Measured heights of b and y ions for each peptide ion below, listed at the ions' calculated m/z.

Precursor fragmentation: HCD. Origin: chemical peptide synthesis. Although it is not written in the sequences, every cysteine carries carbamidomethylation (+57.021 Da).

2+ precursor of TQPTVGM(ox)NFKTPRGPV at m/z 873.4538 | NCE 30
230.114	25	b2
428.214	1	b4
525.314	24	y5
527.282	1	b5
610.316	4	y11^2+
626.362	13	y6
659.850	7	y12^2+
710.374	2	y13^2+
737.877	1	b13^2+
754.457	6	y7
758.901	100	y14^2+
814.914	3	b15^2+
901.525	4	y8
1015.568	5	y9
1162.604	2	y10
1219.625	13	y11
1221.593	2	b11
1318.694	3	y12
1516.794	14	y14

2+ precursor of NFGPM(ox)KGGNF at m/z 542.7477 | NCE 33
166.086	44	y1
262.119	64	b2
280.129	5	y2
319.140	19	b3
337.151	1	y3
383.681	33	y7^2+
394.172	2	y4
403.187	4	b8^2+
412.192	24	y8^2+
485.726	13	y9^2+
522.267	35	y5
669.302	14	y6
691.323	2	b6
748.345	4	b7
766.355	49	y7
805.366	12	b8
823.377	100	y8
919.409	6	b9

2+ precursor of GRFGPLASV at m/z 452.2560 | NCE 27
118.086	23	y1
205.118	73	y2
214.130	2	b2
258.140	12	b5^2+
276.155	6	y3
314.682	5	b6^2+
350.200	11	b7^2+
393.716	9	b8^2+
418.220	3	b4
486.292	2	y5
515.273	2	b5
628.357	46	b6
699.394	100	b7
786.426	38	b8

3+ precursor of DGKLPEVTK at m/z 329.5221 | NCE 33
147.113	100	y1
173.056	5	b2
174.118	3	y3^2+
248.160	90	y2
287.166	9	y5^2+
301.151	19	b3
347.229	36	y3
407.755	4	y7^2+
414.235	61	b4
436.266	3	y8^2+
476.271	13	y4
511.287	7	b5
573.324	21	y5
640.330	4	b6
686.408	5	y6

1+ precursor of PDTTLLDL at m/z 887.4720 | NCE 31
132.102	8	y1
213.087	40	b2
247.129	6	y2
314.135	100	b3
415.182	76	b4
528.266	85	b5
641.350	39	b6
756.377	43	b7